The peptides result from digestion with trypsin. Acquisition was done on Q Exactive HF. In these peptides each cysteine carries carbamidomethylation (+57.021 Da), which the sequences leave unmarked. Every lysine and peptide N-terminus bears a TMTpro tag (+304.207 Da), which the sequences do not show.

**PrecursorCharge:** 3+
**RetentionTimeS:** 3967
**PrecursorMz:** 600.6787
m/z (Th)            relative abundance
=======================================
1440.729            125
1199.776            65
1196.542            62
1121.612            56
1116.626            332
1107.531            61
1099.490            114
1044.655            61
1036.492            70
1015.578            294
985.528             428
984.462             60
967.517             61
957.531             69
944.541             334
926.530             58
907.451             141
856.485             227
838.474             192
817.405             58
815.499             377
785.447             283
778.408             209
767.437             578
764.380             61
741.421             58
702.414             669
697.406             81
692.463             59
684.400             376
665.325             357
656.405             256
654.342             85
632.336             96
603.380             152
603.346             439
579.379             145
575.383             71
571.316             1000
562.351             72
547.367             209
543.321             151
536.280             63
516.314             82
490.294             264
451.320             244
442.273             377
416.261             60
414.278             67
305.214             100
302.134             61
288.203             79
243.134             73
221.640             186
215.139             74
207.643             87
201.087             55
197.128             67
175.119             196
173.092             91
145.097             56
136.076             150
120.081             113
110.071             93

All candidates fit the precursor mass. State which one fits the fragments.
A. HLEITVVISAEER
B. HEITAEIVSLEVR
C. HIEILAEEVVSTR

HEITAEIVSLEVR (B). The number of matched b and y ions is 5 for A, 15 for B and 5 for C.

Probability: 99%
Marked peaks: 175.119 [y1]; 516.314 [y4]; 603.346 [y5]; 702.414 [y6]; 815.499 [y7]; 944.541 [y8]; 1015.578 [y9]; 1116.626 [y10]; 442.273 [b1]; 221.640 [b1 2+]; 571.316 [b2]; 684.400 [b3]; 785.447 [b4]; 856.485 [b5]; 985.528 [b6]; 926.530 [y8-H2O]; 767.437 [b4-H2O]; 838.474 [b5-H2O]; 967.517 [b6-H2O]; 414.278 [a1]; 543.321 [a2]; 656.405 [a3]; 957.531 [a6]; 145.097 [int. TA-CO]; 173.092 [int. TA]; 197.128 [int. IT-H2O]; 201.087 [int. AE]; 215.139 [int. IT]; 243.134 [int. EI]; 302.134 [int. TAE]; 110.071 [imm H]; 305.214 [whole tag]